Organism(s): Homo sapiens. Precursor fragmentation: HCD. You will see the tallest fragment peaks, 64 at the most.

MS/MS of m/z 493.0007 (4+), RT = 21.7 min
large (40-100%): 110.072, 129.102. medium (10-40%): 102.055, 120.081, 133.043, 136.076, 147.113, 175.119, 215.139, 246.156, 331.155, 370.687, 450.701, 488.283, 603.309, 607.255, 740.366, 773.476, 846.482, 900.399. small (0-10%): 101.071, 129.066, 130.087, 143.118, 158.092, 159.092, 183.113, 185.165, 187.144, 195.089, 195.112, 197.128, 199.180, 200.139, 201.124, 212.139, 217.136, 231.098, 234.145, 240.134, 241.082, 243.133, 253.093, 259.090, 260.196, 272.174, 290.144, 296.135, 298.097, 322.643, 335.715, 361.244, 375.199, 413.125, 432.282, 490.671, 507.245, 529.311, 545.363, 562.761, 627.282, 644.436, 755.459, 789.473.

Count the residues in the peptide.
A total of 16 residues.

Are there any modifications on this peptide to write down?
Yes. Present: carbamidomethylation on C10.

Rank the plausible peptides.
AKKQELEEIC(cam)HDLEAR
P(correct): 0.99

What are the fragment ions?
101.071 (immonium Q), 102.055 (immonium E), 110.072 (immonium H), 133.043 (immonium C(cam)), 158.092 (y1-17), 175.119 (y1), 183.113 (b2-17), 200.139 (b2), 246.156 (y2), 370.687 (y6^2+), 375.199 (y3), 413.125 (internal C(cam)HD), 450.701 (y7^2+), 488.283 (y4), 507.245 (y8^2+), 562.761 (y9-18^2+), 603.309 (y5), 627.282 (y10-18^2+), 740.366 (y6), 900.399 (y7)